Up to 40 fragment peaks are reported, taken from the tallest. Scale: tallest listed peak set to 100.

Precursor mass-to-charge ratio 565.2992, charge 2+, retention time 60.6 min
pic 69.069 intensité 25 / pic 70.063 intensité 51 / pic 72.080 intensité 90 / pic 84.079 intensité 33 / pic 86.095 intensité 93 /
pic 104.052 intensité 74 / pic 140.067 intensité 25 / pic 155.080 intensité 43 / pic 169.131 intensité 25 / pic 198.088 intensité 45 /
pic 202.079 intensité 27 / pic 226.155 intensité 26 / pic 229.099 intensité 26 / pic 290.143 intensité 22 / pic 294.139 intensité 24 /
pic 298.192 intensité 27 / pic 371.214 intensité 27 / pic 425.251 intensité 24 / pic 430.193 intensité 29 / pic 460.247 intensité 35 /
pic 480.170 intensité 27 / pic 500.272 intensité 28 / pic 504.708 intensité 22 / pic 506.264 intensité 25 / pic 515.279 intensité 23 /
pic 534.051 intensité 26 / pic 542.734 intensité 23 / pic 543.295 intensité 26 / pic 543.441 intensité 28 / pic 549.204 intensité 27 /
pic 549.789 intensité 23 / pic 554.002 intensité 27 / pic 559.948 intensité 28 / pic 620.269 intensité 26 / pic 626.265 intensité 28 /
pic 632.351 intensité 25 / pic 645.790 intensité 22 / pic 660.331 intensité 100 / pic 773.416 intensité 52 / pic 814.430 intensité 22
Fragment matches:
- y2, 290.143
- y4, 460.247
- y6, 660.331
- y7, 773.416
- imm(V), 72.080
- imm(L/I), 86.095
Peptide candidates: {"ENLIEAAVDR": "fairly high, 90%"}
Calculated mass: 1128.5775 Da; Error: +5.6 ppm; From protein: Phosphohydrolase (HFX_1883, I3R5S0); Residues: 277-286; Neutral mass: 1128.584 Da

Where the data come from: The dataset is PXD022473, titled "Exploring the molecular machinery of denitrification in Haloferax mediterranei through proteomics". The sample originates from Haloferax mediterranei ATCC 33500. Recorded for this sample: strain: R-4 (ATCC 33500); material: membrane fraction (detergent micelles); genotype: wild type; treatment: anaerobic with 50 mM nitrate (denitrifying); time: 6 days anaerobic incubation; medium: 20% salt water with 0.5% yeast extract; extract: Triton X-100 solubilised membrane proteins; method: reversed-phase peptide LC, positive ESI QTOF, Auto MS/MS. Digestion was done with trypsin. Which fragmentation method? CID.